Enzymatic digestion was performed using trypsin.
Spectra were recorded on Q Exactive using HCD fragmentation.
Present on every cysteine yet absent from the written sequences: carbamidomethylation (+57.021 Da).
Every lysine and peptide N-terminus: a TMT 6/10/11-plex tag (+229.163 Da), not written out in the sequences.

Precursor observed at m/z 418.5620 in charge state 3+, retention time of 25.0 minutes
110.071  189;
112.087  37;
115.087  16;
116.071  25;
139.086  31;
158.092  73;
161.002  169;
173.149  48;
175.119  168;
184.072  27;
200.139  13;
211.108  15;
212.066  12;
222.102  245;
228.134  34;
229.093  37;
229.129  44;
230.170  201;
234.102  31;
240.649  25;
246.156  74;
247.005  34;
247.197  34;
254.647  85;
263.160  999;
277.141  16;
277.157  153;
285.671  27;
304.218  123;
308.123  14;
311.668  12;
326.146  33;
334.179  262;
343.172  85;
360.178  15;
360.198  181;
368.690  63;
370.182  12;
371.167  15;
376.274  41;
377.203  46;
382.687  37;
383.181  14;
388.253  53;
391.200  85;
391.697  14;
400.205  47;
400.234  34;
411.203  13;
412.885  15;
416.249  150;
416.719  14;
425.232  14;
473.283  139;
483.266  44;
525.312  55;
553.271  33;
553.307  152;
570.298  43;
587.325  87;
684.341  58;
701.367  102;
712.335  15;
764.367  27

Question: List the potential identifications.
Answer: WHNNLNAR
Estimated confidence: 0.99
Other possibilities: nothing close

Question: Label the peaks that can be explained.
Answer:
| m/z | ion |
|---|---|
| 334.179 | b3++ |
| 230.170 | tag ion |
| 110.071 | imm(H) |
| 360.198 | y3 |
| 175.119 | y1 |
| 277.157 | b2++ |
| 553.307 | b2 |
| 416.249 | b1 |
| 473.283 | y4 |
| 701.367 | y6 |
| 587.325 | y5 |
| 391.200 | b4++ |
| 343.172 | y3-NH3 |
| 246.156 | y2 |
| 158.092 | y1-NH3 |
| 684.341 | y6-NH3 |
| 525.312 | a2 |
| 388.253 | a1 |
| 229.129 | y2-NH3 |
| 570.298 | y5-NH3 |
| 382.687 | b4-NH3++ |
| 112.087 | imm(R-NH3) |
| 229.093 | int(NN) |
| 228.134 | int(NL) |
| 764.367 | b4-NH3 |
| 412.885 | prec-NH3+++ |
| 200.139 | int(NL-CO) |
| 411.203 | y7-NH3++ |

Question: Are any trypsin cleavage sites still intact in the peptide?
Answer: Count: 0.

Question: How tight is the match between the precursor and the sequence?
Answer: m/z (calc) = 418.5615; error = +1.1 ppm.

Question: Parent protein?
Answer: RAB GTPase activating protein 1-like (Rabgap1l, A0A8I6AXS5), residues 520 to 527.